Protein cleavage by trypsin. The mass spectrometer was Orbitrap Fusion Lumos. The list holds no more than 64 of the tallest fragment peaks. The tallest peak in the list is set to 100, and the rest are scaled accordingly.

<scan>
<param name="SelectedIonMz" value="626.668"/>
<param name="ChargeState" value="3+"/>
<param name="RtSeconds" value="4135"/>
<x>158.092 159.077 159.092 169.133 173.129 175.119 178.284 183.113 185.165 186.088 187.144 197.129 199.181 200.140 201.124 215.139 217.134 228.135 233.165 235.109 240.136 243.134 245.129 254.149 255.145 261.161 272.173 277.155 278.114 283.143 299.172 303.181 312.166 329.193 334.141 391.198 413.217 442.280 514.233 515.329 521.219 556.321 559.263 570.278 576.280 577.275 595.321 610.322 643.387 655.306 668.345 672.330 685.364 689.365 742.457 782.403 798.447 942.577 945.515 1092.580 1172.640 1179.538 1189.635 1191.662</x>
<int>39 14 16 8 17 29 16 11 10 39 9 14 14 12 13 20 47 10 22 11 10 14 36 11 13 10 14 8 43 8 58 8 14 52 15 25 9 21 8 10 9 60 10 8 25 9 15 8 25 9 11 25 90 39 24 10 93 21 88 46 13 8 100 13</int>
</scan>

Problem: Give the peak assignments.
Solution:
175.119 → y1 +R
272.173 → y2 +P
329.193 → y3 +G
442.280 → y4 +L
556.321 → y5 +N
685.364 → y6 +E
798.447 → y7 +L
945.515 → y8 +F
1092.580 → y9 +F
1189.635 → y10 +P
595.321 → y10(2+)
186.088 → b2 +NA
299.172 → b3 +L
576.280 → b5 +YN
689.365 → b6 +I
255.145 → y2-NH3
312.166 → y3-NH3
668.345 → y6-NH3
672.330 → b6-NH3
158.092 → a2
200.140 → int(NI-CO)
215.139 → int(LE-CO)
217.134 → int(PF-CO)
228.135 → int(NI)
233.165 → int(FL-CO)
243.134 → int(LE)
245.129 → int(PF)
261.161 → int(FL)
277.155 → int(LY)
278.114 → int(YN)
391.198 → int(LYN)

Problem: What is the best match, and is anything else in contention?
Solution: NALYNIPFFLENLGPR (very strong)

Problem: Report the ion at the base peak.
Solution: That's y10 at m/z 1189.635, in other words the last 10 residues (PFFLENLGPR), charge 1+.

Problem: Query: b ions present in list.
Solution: b2, b3, b5 and b6.

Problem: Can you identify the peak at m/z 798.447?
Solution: m/z 798.447: y7, the last 7 residues (LENLGPR), charge 1+.

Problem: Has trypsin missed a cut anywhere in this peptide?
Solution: There are none.